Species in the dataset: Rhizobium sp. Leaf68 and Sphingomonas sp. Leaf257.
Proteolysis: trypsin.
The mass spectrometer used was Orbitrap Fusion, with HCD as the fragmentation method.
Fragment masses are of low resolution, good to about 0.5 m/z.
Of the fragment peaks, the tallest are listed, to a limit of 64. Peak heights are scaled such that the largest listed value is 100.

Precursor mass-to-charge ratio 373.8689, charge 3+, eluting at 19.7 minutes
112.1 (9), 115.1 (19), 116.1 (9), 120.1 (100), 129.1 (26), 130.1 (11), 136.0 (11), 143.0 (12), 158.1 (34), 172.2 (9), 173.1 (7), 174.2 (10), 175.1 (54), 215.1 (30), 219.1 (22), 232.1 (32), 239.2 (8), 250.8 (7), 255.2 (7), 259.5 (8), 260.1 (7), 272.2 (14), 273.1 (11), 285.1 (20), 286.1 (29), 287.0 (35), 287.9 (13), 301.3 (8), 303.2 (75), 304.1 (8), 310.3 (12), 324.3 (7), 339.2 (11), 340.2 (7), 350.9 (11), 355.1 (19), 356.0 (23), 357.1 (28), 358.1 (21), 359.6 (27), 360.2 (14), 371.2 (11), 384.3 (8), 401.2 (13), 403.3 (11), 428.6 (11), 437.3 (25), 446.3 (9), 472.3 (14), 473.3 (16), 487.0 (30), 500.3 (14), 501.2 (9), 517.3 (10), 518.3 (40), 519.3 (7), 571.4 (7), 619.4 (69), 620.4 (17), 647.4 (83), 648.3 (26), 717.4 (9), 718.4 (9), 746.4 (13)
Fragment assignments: 175.1 = y1, 232.1 = y2, 303.2 = y3, 717.4 = y7, 437.3 = y8^2+, 487.0 = y9^2+, 403.3 = b3, 518.3 = b4, 647.4 = b5, 324.3 = b5^2+, 746.4 = b6, 158.1 = y1-17, 215.1 = y2-17, 500.3 = b4-18, 473.3 = y5 or b9^2+, 120.1 = F immonium, 519.3 = b4 13C, 648.3 = b5 13C
Candidate sequences:
* FVRDEVAAGR (prob. 0.99)
Mods: none; Formula: C48H78N16O15; Intensity explained: 47%; Cleavages seen: 9 of 9; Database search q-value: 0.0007; Neutral mass: 1118.585 Da; Order not fixed by the main ion series: none